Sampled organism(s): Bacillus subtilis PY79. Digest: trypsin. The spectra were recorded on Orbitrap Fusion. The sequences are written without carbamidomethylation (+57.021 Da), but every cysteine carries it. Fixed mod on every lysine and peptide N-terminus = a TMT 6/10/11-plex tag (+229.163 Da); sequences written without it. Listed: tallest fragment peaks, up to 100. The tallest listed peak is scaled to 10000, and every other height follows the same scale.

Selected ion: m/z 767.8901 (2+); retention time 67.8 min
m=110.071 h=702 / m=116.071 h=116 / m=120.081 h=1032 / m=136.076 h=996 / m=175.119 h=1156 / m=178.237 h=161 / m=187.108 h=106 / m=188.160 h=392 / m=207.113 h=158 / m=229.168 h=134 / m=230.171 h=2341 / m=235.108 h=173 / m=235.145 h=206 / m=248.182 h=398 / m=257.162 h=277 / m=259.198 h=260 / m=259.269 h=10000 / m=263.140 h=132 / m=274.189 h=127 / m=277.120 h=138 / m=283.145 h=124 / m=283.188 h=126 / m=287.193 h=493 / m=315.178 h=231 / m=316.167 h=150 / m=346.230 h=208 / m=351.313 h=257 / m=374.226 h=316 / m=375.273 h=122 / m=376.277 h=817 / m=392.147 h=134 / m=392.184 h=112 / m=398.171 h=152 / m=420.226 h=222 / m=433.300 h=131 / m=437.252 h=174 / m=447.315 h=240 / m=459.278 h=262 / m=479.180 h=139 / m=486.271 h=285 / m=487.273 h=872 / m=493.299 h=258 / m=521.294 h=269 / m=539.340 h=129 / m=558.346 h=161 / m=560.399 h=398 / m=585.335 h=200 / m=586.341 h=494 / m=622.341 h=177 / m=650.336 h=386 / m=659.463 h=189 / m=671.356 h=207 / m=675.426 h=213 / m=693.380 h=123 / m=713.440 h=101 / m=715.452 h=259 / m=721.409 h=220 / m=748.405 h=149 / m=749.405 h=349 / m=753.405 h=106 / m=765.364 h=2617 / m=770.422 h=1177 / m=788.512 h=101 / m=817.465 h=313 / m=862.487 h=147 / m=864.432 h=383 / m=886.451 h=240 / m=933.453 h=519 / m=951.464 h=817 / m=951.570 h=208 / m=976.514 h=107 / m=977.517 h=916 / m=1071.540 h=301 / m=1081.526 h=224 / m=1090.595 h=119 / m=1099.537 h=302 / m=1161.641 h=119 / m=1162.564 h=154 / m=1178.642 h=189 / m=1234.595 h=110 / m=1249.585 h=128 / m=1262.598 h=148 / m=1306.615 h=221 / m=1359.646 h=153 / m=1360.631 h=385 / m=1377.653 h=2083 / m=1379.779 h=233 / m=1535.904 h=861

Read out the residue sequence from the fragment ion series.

Charge 2+ and m/z 767.8901 put the neutral mass of the precursor at 1533.766 Da.

The y ladder begins at 19.018 (water plus a proton) and is read from the C-terminus:
y1 175.119: +156.101 = R
y2 274.189: +99.070 = V
y3 437.252: +163.063 = Y
y5 671.356: +234.104 = tentatively A + Y, or F + S, or H + P, order unknown
y6 770.422: +99.066 = V
Subtract the last y ion from the whole peptide (MH+): 764.35 = a gap (residues unknown)

b series, read from the N-terminus, starting from a proton (1.007):
b1 287.193: +286.186 = G with the terminal +229.16
b2 374.226: +87.033 = S
b3 521.294: +147.068 = F
b4 650.336: +129.042 = E
b5 765.364: +115.028 = D
b6 864.432: +99.068 = V
b7 951.464: +87.032 = S

b 951.464 plus y 437.252 differs from the neutral mass plus two protons by 147.06 = F

The matched peptide is GSFEDVSFYVR, calculated mass 1533.767 Da.

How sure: confident
Peak annotations:
- b5, 765.364
- cleaved tag, 230.171
- y6, 770.422
- y1, 175.119
- imm F, 120.081
- imm Y, 136.076
- b7, 951.464
- b7-H2O, 933.453
- b1, 287.193
- b4, 650.336
- b6, 864.432
- b2, 374.226
- y2-NH3, 257.162
- b3, 521.294
- a1, 259.198
- a3, 493.299
- y3-NH3, 420.226
- a2, 346.230
- y5, 671.356
- a4, 622.341
- y3, 437.252
- internal-SFY, 398.171
- internal-SFED, 479.180
- internal-FED, 392.147
- y2, 274.189